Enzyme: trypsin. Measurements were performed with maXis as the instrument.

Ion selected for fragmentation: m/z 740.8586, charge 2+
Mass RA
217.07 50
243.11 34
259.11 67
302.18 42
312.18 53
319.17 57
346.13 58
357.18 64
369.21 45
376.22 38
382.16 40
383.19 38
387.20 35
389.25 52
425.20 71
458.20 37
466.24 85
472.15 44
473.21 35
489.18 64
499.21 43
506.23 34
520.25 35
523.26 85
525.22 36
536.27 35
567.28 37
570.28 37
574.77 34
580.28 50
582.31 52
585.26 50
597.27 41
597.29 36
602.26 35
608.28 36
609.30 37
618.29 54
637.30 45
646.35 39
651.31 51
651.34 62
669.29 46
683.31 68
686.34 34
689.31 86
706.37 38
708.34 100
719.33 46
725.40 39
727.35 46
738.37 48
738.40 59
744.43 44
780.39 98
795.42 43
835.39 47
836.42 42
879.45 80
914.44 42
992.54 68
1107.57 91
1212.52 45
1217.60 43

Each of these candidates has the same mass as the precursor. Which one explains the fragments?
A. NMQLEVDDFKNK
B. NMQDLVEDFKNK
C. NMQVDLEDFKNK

B = NMQDLVEDFKNK. Ion types: b and y; matched: 3 for A, 8 for B and 4 for C.

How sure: secure
Fragment annotation: internal-QDL 357.18 | y3 389.25 | b4-NH3 472.15 | b4 489.18 | b5 602.26 | y10-H2O++ 609.30 | y5 651.34 | b6-H2O 683.31 | y6 780.39 | y7 879.45 | y8 992.54 | y9 1107.57